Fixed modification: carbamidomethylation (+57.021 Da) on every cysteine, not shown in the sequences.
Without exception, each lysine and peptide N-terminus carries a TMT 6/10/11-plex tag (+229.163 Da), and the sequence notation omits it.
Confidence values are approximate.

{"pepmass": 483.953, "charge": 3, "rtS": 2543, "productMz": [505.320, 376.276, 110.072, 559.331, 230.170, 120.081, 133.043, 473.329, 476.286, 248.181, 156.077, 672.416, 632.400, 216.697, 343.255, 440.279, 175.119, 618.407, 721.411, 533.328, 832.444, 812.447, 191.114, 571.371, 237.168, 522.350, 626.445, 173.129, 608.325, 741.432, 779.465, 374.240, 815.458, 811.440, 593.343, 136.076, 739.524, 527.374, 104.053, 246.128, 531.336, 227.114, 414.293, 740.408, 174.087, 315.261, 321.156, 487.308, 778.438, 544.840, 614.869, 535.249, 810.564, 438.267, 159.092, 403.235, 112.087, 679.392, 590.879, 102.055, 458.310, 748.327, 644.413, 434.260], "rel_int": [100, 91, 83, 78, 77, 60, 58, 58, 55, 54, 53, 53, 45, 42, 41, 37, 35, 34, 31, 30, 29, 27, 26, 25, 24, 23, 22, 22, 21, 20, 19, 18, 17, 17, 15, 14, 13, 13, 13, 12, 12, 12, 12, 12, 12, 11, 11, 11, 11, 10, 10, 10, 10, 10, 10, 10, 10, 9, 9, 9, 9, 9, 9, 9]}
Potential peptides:
1. LSEICIEK (prob. 99%)
Modified residues: only the fixed ones | Theoretical neutral mass: 1448.8314 Da | Share of listed intensity explained: 35% | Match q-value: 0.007 | Protein: E3 ubiquitin-protein ligase listerin (Ltn1, F1M9Q3) | Residues: 525-532 | Taxon: Rattus norvegicus | Residues whose order the peaks leave open: S2-E3
Fragment ions: 376.28 [y1], 505.32 [y2], 618.41 [y3], 778.44 [y4], 343.26 [b1], 559.33 [b3], 672.42 [b4], 832.44 [b5], 487.31 [y2-H2O], 315.26 [a1], 531.34 [a3], 102.06 [imm. E], 133.04 [imm. C(cam)], 230.17 [whole tag]

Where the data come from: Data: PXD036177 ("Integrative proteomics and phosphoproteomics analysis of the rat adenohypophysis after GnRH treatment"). This one is from Rattus norvegicus. The peptides come from proteins digested with trypsin. Acquisition: HCD on Q Exactive HF.